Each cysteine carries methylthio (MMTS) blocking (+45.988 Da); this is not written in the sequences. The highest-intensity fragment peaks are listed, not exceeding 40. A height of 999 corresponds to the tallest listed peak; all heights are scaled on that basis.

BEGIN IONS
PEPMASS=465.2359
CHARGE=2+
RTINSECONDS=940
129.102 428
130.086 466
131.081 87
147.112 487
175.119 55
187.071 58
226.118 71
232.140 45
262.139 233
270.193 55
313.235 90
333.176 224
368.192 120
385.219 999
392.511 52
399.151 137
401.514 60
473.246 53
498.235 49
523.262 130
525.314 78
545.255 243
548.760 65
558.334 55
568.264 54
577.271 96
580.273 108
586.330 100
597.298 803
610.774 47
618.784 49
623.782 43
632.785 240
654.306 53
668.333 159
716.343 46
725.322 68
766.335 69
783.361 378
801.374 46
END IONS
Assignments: {"129.102": "y1-H2O+", "130.086": "y1-NH3+", "147.112": "y1+", "187.071": "int DA", "262.139": "y2+", "270.193": "b2+", "333.176": "y3+", "368.192": "b3-NH3+", "385.219": "b3+", "399.151": "int DPDA", "545.255": "y5+", "580.273": "b5-NH3+", "597.298": "b5+", "668.333": "b6+", "766.335": "b7-NH3+", "783.361": "b7+"}
Ranking:
  RLDPDADK - confident, 99%
Chemical formula: C38H64N12O15
Theoretical neutral mass: 928.4614 Da
Explained intensity: 74%
Backbone bonds with an ion: 5 of 7
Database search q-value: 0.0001
From protein: Uncharacterized protein (AXG93_312s1090, A0A176W6C9)
Order not fixed by the main ion series: R1-L2, P4-D5

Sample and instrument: Source organism: Marchantia polymorpha. Enzyme: trypsin. Precursors were fragmented using HCD; instrument: Orbitrap Exploris 480.